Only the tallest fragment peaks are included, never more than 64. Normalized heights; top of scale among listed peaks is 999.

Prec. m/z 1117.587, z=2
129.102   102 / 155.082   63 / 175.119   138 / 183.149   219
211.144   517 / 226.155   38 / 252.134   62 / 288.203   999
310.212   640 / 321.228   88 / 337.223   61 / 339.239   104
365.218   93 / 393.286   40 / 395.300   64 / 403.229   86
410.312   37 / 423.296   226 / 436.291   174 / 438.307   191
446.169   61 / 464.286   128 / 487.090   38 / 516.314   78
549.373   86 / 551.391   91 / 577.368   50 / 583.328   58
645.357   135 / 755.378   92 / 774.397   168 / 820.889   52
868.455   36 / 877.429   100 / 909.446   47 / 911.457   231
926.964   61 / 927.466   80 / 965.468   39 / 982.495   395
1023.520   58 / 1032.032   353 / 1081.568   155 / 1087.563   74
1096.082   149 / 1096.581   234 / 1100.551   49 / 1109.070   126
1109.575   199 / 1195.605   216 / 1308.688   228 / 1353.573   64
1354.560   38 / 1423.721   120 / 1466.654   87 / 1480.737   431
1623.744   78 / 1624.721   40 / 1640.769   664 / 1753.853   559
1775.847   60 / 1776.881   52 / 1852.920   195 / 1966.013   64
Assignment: [Carbamyl]-KPLVLC[Carbamidomethyl]GDLNVAHEEIDLR (prob. 0.99)
Modified residues: carbamylation on the N-terminus and carbamidomethylation on C6 | Elemental formula: C96H160N28O31S | Organism: Homo sapiens | Stretches of unproven order: none
Peaks accounted for: 175.119 is y1 | 288.203 is y2 | 403.229 is y3 | 516.314 is y4 | 645.357 is y5 | 774.397 is y6 | 911.457 is y7 | 982.495 is y8 | 1081.568 is y9 | 1195.605 is y10 | 1308.688 is y11 | 1423.721 is y12 | 1480.737 is y13 | 1640.769 is y14 | 820.889 is y14^2+ | 1753.853 is y15 | 877.429 is y15^2+ | 1852.920 is y16 | 926.964 is y16^2+ | 1966.013 is y17 | 1032.032 is y18^2+ | 965.468 is y8-17 | 1623.744 is y14-17 | 1023.520 is y18-17^2+ | 252.134 is b2-17 | 365.218 is b3-17 | 464.286 is b4-17 | 577.368 is b5-17 | 909.446 is b8-17 | 1109.070 is p-17^2+ | 183.149 is int. PL-28 | 211.144 is int. PL | 310.212 is int. PLV | 423.296 is int. PLVL | 446.169 is int. LC[Carbamidomethyl]GD | 583.328 is int. PLVLC[Carbamidomethyl] | 927.466 is y16^2+ M+1 | 1109.575 is p-17^2+ M+1

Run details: The sample analysed here came from Homo sapiens. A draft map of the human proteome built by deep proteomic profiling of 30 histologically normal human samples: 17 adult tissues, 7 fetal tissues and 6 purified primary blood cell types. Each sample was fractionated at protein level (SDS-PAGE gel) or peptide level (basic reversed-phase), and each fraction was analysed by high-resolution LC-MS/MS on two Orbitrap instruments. The sample: clinical group: histologically normal; time: fetal; material: testis; extract: basic reversed-phase peptide fractionation; method: basic reversed-phase fractionation, LTQ Orbitrap Elite; fraction: 05. Proteins were proteolysed with trypsin. Fragmented using HCD.